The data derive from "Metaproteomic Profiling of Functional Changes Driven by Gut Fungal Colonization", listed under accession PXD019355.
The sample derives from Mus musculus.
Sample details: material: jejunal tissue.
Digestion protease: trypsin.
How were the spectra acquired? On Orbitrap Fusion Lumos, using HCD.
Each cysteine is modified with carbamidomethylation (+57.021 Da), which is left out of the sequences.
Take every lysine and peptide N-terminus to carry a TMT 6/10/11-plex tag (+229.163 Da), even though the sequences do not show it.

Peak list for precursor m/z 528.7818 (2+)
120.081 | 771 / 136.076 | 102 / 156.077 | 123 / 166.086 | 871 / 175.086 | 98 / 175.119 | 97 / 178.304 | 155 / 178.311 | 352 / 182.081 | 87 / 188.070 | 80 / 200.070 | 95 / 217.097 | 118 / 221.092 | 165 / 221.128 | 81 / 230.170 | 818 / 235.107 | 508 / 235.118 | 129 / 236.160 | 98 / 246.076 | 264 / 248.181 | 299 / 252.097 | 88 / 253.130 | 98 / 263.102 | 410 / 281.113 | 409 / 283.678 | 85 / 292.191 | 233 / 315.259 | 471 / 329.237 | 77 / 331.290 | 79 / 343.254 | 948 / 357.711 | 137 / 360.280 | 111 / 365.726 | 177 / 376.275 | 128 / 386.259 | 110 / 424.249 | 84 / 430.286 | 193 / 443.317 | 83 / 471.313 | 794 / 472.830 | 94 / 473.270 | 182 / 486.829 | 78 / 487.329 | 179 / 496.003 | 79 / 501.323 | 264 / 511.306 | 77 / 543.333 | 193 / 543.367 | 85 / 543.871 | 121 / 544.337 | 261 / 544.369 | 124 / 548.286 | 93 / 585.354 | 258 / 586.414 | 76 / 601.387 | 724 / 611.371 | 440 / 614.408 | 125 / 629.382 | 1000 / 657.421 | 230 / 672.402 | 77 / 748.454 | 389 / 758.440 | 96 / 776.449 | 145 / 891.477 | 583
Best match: IQGTFDF (confidence 0.95)
Calculated mass: 1055.5491 Da | Explained intensity: 56% | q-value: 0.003 | Protein's organism: Mus musculus | Observed mass: 1055.549 Da | Residues the ladder does not order: G3-T4
Fragment annotation: y1 = 166.086, y2 = 281.113, b1 = 343.254, b2 = 471.313, b4 = 629.382, b5 = 776.449, b6 = 891.477, y2-H2O = 263.102, b3-NH3 = 511.306, b4-H2O = 611.371, b5-H2O = 758.440, a1 = 315.259, a2 = 443.317, a4 = 601.387, a5 = 748.454, Imm-F = 120.081, intact tag = 230.170